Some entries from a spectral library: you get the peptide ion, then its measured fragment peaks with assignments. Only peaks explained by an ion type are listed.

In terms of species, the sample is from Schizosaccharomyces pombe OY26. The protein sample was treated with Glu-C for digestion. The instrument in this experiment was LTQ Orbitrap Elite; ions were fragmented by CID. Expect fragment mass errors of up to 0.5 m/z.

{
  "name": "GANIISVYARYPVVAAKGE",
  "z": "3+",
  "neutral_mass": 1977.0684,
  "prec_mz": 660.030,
  "Mz": [243.06, 356.15, 385.81, 404.34, 452.28, 467.29, 469.25, 475.29, 523.46, 545.65, 574.33, 575.50, 581.10, 604.84, 673.44, 702.90, 712.19, 755.66, 770.41, 771.40, 801.41, 812.43, 933.48, 1045.55, 1046.54, 1208.59, 1209.76],
  "i": [0.03, 0.07, 0.09, 0.05, 0.05, 0.05, 0.06, 0.06, 0.13, 0.09, 0.15, 0.05, 0.20, 0.07, 0.05, 0.13, 0.21, 1.00, 0.23, 0.12, 0.03, 0.83, 0.05, 0.04, 0.04, 0.05, 0.04],
  "ion": ["b3", "b4", "y8^2", "y4", "b5-17", "y9^2", "b5", "y5", "b10^2", "y10^2", "y6", "y6 13C", "y11^2", "b11^2", "y7", "b13^2 or y13-18^2", "y13^2", "y14^2", "y8", "y8 13C", "b8-17", "y15^2", "y9", "b10", "b10 13C", "b11", "b11 13C"]
}
Conf.: 99%

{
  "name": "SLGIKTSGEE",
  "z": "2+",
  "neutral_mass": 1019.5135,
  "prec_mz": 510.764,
  "Mz": [148.06, 173.03, 201.03, 258.06, 343.22, 371.19, 372.14, 410.63, 467.21, 522.23, 523.18, 600.35, 650.28, 651.31, 687.37, 688.41, 744.44, 745.56, 763.34, 764.42, 802.38, 803.50, 820.36, 821.34, 873.41, 874.44],
  "i": [0.04, 0.40, 0.25, 0.13, 0.16, 0.10, 0.02, 0.02, 0.05, 0.04, 0.01, 0.03, 0.51, 0.14, 0.05, 0.01, 0.05, 0.02, 0.08, 0.02, 0.11, 0.03, 1.00, 0.32, 0.31, 0.08],
  "ion": ["y1", "a2", "b2", "b3", "a4", "b4", "b4 13C", "y8^2", "y9^2", "y5", "y5 13C", "b6", "y6", "y6 13C", "b7", "b7 13C", "b8", "b8 13C", "y7", "y7 13C", "y8-18", "y8-18 13C", "y8", "y8 13C", "b9", "b9 13C"]
}
Conf.: 99%

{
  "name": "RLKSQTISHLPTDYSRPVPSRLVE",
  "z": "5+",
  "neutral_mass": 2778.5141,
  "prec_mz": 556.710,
  "Mz": [526.31, 583.13, 652.07, 700.38, 701.51, 709.61, 760.11, 808.89],
  "i": [0.74, 0.62, 0.28, 0.06, 0.03, 0.50, 0.59, 1.00],
  "ion": ["b9^2", "b10^2", "y11^2 or y17^3", "y6", "y6 13C", "y12^2", "y13^2", "y14^2"]
}
Conf.: 99%